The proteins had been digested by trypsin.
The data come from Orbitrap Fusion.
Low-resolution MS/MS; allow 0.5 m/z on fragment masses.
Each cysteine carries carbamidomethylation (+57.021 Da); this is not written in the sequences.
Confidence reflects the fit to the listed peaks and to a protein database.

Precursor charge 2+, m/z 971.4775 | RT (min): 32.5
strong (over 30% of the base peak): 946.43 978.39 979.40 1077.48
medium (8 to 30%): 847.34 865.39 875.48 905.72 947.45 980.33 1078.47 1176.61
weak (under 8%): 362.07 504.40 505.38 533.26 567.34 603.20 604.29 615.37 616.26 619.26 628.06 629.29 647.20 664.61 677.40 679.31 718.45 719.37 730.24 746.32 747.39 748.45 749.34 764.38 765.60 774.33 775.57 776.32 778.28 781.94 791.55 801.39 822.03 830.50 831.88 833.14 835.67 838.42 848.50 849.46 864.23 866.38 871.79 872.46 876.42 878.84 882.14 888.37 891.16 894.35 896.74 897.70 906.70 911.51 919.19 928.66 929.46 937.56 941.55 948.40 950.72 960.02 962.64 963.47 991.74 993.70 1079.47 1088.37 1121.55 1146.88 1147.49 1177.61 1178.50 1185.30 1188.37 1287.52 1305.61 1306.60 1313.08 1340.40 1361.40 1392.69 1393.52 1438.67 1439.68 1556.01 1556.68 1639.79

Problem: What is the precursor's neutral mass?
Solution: M = (m/z − 1.00728) × 2 = 1940.940 Da.

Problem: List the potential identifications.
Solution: EASVYSEVVPYDVSIER (very strong)

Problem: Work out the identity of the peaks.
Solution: 978.39 is y8; 946.43 is b9-H2O; 979.40 is y8 iso1; 1077.48 is y9; 1078.47 is y9 iso1; 947.45 is b9-H2O iso1; 865.39 is b8; 847.34 is b8-H2O; 1176.61 is y10; 866.38 is b8 iso1; 848.50 is b8-H2O iso1; 504.40 is y4; 1392.69 is y12; 603.20 is y5; 1393.52 is y12 iso1; 748.45 is b7-H2O; 962.64 is precursor-H2O++; 1305.61 is y11; 1177.61 is y10 iso1; 1306.60 is y11 iso1; 1438.67 is b13; 749.34 is b7-H2O iso1; 1287.52 is y11-H2O; 1439.68 is b13 iso1; 604.29 is y5 iso1; 505.38 is y4 iso1

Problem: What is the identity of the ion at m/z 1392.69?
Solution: Peak m/z 1392.69 -> y12: the last 12 residues (SEVVPYDVSIER), charge 1+.

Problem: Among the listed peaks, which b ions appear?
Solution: b8 and b13.

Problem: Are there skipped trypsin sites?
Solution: None.